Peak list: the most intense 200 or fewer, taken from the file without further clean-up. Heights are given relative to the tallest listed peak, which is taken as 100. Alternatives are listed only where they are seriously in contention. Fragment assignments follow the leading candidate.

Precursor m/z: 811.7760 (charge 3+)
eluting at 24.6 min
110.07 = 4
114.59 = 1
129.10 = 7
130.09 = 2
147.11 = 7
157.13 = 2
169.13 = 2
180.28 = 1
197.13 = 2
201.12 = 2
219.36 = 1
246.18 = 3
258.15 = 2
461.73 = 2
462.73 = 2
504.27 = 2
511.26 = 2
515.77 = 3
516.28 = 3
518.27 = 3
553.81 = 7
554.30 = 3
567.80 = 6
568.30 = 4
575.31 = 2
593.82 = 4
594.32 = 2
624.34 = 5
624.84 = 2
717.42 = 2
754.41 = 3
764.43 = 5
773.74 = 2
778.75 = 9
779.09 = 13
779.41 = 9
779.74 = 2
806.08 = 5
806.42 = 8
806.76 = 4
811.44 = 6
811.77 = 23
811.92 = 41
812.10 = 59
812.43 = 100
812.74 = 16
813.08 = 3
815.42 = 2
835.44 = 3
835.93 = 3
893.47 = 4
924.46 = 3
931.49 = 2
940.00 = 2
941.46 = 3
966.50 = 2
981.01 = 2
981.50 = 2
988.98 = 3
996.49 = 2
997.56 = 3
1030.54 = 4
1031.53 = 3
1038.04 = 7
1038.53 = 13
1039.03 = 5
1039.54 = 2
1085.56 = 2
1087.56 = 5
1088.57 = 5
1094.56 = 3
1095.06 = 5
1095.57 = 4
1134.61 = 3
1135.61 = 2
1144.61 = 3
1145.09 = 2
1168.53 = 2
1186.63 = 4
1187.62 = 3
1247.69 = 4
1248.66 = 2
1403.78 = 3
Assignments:
147.11	y1 +K
246.18	y2 +V
764.43	y7
893.47	y8 +E
1030.54	y9 +H
515.77	y9++
1087.56	y10 +G
1186.63	y11 +V
593.82	y11++
997.56	y18++
778.75	y21+++ +PQD
197.13	b2 +VP
924.46	b8
511.26	b9++ +P
1134.61	b10 +I
567.80	b10++
1247.69	b11 +I
624.34	b11++
1403.78	b13 +VG
835.44	b15++ +HE
981.01	b18++ +FSG
1038.04	b19++ +N
1094.56	b20++ +I
129.10	y1-H2O
130.09	y1-NH3
1085.56	b20-H2O++
169.13	a2
110.07	imm(H)
516.28	y9++ M+1
568.30	b10++ M+1
779.09	y21+++ M+1
835.93	b15++ M+1
1088.57	y10 M+1
1095.06	b20++ M+1
1095.57	b20++ M+2
1135.61	b10 M+1
Proposed peptide: VPQDVDRNPIIVGHEFSGNIVK - 0.99
PTMs: none
Precursor neutral mass: 2432.306 Da
Residues the ladder does not order: Q3-D4, V5-N8, F16-G18

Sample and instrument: Species: Acididesulfobacillus acetoxydans. Experimental condition: strain: DSM 29876; material: cells; medium: anoxic basal medium with glycerol and yeast extract; time: mid-exponential phase; treatment: nitrate as electron acceptor (20 mM nitrate). The proteins had been digested by trypsin. Mass spectrometer Orbitrap Exploris 480, fragmentation HCD.